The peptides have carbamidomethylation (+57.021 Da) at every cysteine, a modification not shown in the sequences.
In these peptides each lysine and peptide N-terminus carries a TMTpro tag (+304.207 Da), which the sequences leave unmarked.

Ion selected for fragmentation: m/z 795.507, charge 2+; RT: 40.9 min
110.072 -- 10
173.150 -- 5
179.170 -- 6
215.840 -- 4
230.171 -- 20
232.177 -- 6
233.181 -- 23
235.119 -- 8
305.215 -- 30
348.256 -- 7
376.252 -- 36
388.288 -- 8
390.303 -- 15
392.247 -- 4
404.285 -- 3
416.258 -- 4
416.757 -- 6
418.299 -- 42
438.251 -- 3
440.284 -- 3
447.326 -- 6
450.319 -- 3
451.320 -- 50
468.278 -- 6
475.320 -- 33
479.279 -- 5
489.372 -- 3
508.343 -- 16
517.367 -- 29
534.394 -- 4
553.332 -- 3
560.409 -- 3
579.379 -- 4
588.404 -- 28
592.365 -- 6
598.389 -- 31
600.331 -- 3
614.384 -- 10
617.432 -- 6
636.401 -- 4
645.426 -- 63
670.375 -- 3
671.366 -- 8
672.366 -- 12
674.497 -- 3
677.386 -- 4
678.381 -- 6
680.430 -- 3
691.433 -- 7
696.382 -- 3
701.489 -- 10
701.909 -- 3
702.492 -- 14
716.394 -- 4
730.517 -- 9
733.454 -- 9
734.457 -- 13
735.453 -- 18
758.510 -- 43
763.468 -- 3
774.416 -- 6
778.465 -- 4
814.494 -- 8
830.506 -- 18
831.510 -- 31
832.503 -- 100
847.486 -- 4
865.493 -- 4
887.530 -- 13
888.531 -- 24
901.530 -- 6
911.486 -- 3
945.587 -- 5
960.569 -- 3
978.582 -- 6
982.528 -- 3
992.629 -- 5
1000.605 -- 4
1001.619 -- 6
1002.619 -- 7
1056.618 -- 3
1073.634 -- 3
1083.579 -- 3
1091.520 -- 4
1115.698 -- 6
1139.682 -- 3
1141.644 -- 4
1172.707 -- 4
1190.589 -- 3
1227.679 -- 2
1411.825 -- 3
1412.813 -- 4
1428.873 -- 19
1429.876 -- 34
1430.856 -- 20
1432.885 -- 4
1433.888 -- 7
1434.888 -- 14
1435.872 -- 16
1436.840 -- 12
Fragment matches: 451.320 [y1 +K] | 598.389 [y2 +F] | 735.453 [y3 +H] | 832.503 [y4 +P] | 416.757 [y4++] | 945.587 [y5 +I] | 1073.634 [y6 +Q] | 1172.707 [y7 +V] | 418.299 [b1 +L] | 517.367 [b2 +V] | 645.426 [b3 +Q] | 758.510 [b4 +I] | 992.629 [b6 +PH] | 1139.682 [b7 +F] | 814.494 [y4-H2O] | 1056.618 [y6-NH3] | 390.303 [a1] | 489.372 [a2] | 617.432 [a3] | 730.517 [a4] | 110.072 [immonium H] | 305.215 [tag ion]
Best match: LVQIPHFK (confidence 99%)
Mods: only the fixed ones; Molecular formula: C64[13C]14H126N14[15N]4O16; Monoisotopic mass: 1588.9950 Da; Intensity explained: 42%; Bonds covered: 7 of 7; Organism: Homo sapiens; Stretches of unproven order: none
Probably mixed in: AVLLGPPGAGK/2 at m/z 794.50, with 475.320 [b2] | 508.343 [y2] | 579.379 [y3] | 588.404 [b3] | 636.401 [y4] | 701.489 [b4] | 733.454 [y5] | 830.506 [y6] | 887.530 [y7]

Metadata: The sample derives from Homo sapiens. Sample conditions: material: cells; health: childhood B cell precursor acute lymphoblastic leukemia; extract: soluble protein after heat treatment; fraction: 56. Cleaved with trypsin. Acquisition: HCD on Q Exactive HF.